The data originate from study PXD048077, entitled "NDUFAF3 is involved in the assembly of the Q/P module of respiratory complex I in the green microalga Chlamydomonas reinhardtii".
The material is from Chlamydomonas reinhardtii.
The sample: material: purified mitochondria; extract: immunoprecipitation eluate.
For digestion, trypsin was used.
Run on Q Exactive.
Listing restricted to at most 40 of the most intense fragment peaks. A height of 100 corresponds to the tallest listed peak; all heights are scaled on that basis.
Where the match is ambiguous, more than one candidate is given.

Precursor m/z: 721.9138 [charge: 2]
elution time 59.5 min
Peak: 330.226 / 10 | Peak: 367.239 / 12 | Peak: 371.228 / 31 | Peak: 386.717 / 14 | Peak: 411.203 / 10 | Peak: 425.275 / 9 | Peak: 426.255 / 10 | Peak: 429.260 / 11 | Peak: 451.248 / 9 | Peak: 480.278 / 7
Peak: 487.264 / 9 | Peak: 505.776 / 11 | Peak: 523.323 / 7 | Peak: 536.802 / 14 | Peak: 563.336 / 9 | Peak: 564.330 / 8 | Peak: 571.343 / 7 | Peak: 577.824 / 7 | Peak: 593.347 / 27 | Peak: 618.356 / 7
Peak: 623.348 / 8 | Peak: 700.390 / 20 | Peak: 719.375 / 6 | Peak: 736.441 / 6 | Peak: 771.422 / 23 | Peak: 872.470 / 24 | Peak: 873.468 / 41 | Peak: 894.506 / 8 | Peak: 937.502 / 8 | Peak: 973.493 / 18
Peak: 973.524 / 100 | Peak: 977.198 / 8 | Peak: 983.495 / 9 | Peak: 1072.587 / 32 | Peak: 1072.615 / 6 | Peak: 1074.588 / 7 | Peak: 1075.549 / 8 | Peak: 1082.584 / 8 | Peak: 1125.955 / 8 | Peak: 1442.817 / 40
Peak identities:
563.336 y4
700.390 y5
771.422 y6
872.470 y7
973.524 y8
487.264 y8²⁺
1072.587 y9
536.802 y9²⁺
593.347 y10²⁺
371.228 b4
571.343 b6
1442.817 prec
What it could be:
1. SGLLVTTAHLFQR - 0.99
Mods: none
Formula: C65H107N19O18
Theoretical neutral mass: 1441.8041 Da
Precursor mass error: +6.2 ppm
Explained intensity: 55%
Bond coverage: 7 of 12
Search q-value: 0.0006
Protein match: Glyoxysomal processing protease, glyoxysomal (CHLRE_12g548200v5, A0A2K3D6D8)
Residues: 705-717
Organism: Chlamydomonas reinhardtii
Neutral mass: 1441.813 Da
Residues the ladder does not order: S1-L3, L10-R13